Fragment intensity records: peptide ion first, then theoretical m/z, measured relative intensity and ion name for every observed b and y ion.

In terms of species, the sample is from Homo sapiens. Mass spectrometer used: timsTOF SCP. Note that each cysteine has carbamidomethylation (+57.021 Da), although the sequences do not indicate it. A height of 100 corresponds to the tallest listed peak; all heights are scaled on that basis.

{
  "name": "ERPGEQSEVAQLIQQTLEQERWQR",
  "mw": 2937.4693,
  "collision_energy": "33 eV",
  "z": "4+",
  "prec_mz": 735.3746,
  "x": [285.138, 286.151, 303.178, 387.704, 392.683, 440.225, 451.733, 457.204, 489.257, 506.738, 516.255, 542.257, 569.268, 572.797, 606.286, 623.320, 645.358, 662.828, 687.350, 697.326, 719.370, 751.379, 783.400, 784.358, 807.921, 847.429, 864.463, 902.459, 913.401, 928.492, 964.011, 1012.469, 1013.545, 1083.506, 1211.565, 1324.649],
  "h": [28, 53, 21, 21, 36, 19, 20, 35, 9, 56, 8, 26, 44, 20, 44, 38, 6, 24, 84, 14, 17, 85, 15, 13, 100, 20, 35, 13, 46, 29, 32, 20, 24, 2, 12, 9],
  "assignment": ["b5++", "b2", "y2", "y5++", "b7++", "b4", "y6++", "b8++", "y3", "b9++", "y7++", "b10++", "b5", "y8++", "b11++", "y9++", "y4", "b12++", "y10++", "b6", "b13++", "y11++", "b14++", "b7", "y12++", "b15++", "y13++", "y6", "b8", "y14++", "y15++", "b9", "y16++", "b10", "b11", "b12"]
}

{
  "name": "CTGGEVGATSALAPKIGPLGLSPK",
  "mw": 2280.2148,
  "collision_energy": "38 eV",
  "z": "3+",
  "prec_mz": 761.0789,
  "x": [244.166, 251.155, 262.086, 319.107, 376.129, 444.282, 501.303, 505.171, 553.850, 614.387, 645.911, 661.261, 711.440, 768.461, 810.988, 839.499, 881.545, 889.033, 919.477, 991.415, 1106.693],
  "h": [98, 27, 88, 48, 68, 32, 46, 47, 41, 34, 100, 42, 40, 80, 68, 56, 63, 66, 36, 9, 45],
  "assignment": ["y2", "y5++", "b2", "b3", "b4", "y4", "y5", "b5", "y11++", "y6", "y13++", "b7", "y7", "y8", "y17++", "y18++", "y9", "y19++", "b20++", "b11", "y11"]
}

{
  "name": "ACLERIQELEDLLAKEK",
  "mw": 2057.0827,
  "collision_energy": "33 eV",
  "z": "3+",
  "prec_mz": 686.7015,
  "x": [276.155, 315.655, 345.159, 372.197, 404.250, 408.745, 473.266, 475.287, 500.748, 557.290, 588.372, 594.330, 621.811, 630.303, 679.324, 701.456, 714.901, 735.867, 743.387, 792.951, 816.483, 857.473, 871.445, 914.015, 945.525, 994.030, 1000.488, 1058.609, 1113.572],
  "h": [62, 64, 8, 51, 53, 42, 60, 86, 100, 42, 55, 48, 50, 19, 31, 44, 75, 62, 29, 37, 83, 49, 25, 63, 33, 39, 19, 50, 21],
  "assignment": ["y2", "b5++", "b3", "b6++", "y3", "y7++", "y8++", "y4", "b8++", "b9++", "y5", "y10++", "b10++", "b5", "b11++", "y6", "y12++", "b12++", "b6", "y13++", "y7", "y14++", "b7", "y15++", "y8", "y16++", "b8", "y9", "b9"]
}

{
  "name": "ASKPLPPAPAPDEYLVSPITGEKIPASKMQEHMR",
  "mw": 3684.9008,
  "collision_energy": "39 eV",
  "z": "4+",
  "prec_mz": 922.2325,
  "x": [297.684, 384.224, 416.184, 443.218, 497.308, 523.747, 594.361, 607.792, 636.335, 691.414, 700.320, 717.867, 762.451, 774.409, 821.414, 823.943, 831.360, 867.459, 930.541, 959.455, 977.006, 1020.522, 1070.056, 1214.577],
  "h": [64, 65, 57, 100, 62, 95, 58, 90, 61, 86, 25, 66, 57, 70, 53, 63, 32, 47, 31, 20, 87, 42, 59, 14],
  "assignment": ["b6++", "b4", "y6++", "y3", "b5", "y8++", "b6", "y10++", "b13++", "b7", "y5", "b14++", "b8", "b15++", "y14++", "b16++", "y6", "b17++", "b10", "y7", "y17++", "y18++", "y19++", "y10"]
}

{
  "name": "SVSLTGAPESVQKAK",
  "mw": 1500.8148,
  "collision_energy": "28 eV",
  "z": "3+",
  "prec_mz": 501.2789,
  "x": [274.140, 346.245, 395.227, 443.753, 474.303, 479.272, 507.783, 545.293, 558.306, 573.372, 614.848, 616.330, 658.364, 660.404, 678.362, 789.446, 886.499, 957.536, 1115.605],
  "h": [26, 38, 22, 100, 69, 80, 57, 38, 50, 29, 25, 29, 37, 24, 32, 44, 31, 5, 20],
  "assignment": ["b3", "y3", "y7++", "y8++", "y4", "y9++", "y10++", "b6", "y11++", "y5", "y12++", "b7", "y13++", "y6", "b14++", "y7", "y8", "y9", "y11"]
}

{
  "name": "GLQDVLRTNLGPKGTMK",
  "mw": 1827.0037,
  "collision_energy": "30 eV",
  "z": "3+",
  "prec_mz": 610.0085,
  "x": [278.153, 299.171, 379.201, 414.198, 436.222, 442.253, 513.267, 584.328, 626.351, 658.379, 661.370, 707.914, 718.392, 765.427, 775.936, 829.456, 831.476, 883.500, 945.519],
  "h": [39, 53, 13, 6, 60, 70, 52, 13, 22, 56, 34, 40, 23, 100, 43, 80, 34, 19, 30],
  "assignment": ["y2", "b3", "y3", "b4", "y4", "b8++", "b5", "b11++", "b6", "y12++", "y6", "y13++", "y7", "y14++", "b15++", "y15++", "y8", "b8", "y9"]
}

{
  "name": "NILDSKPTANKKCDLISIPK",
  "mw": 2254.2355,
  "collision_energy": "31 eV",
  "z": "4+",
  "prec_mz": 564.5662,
  "x": [228.134, 244.166, 357.250, 444.282, 473.257, 537.305, 543.277, 557.366, 591.828, 601.352, 671.372, 744.416, 768.425, 792.943, 793.404, 945.507],
  "h": [18, 41, 47, 34, 63, 45, 13, 25, 8, 48, 100, 15, 26, 42, 36, 14],
  "assignment": ["b2", "y2", "y3", "y4", "y8++", "y9++", "b5", "y5", "b11++", "y10++", "b6", "y13++", "b7", "y14++", "b14++", "y8"]
}

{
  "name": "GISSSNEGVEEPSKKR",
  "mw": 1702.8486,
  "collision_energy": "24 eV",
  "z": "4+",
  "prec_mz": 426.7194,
  "x": [308.200, 372.722, 431.309, 437.243, 515.288, 518.341, 546.252, 579.809, 615.394, 636.831, 744.436, 873.479, 1029.569],
  "h": [71, 63, 27, 88, 40, 100, 18, 54, 48, 59, 82, 30, 8],
  "assignment": ["y5++", "y6++", "y3", "y7++", "y9++", "y4", "b6", "y10++", "y5", "y11++", "y6", "y7", "y9"]
}

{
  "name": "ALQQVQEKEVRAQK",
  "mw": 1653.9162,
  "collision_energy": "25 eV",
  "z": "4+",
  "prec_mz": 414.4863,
  "x": [301.193, 429.761, 502.310, 540.314, 558.312, 577.314, 601.378, 607.846, 655.365, 730.421, 858.516],
  "h": [87, 55, 41, 100, 68, 37, 56, 96, 41, 72, 19],
  "assignment": ["y5++", "y7++", "y4", "b5", "y9++", "b10++", "y5", "y10++", "b11++", "y6", "y7"]
}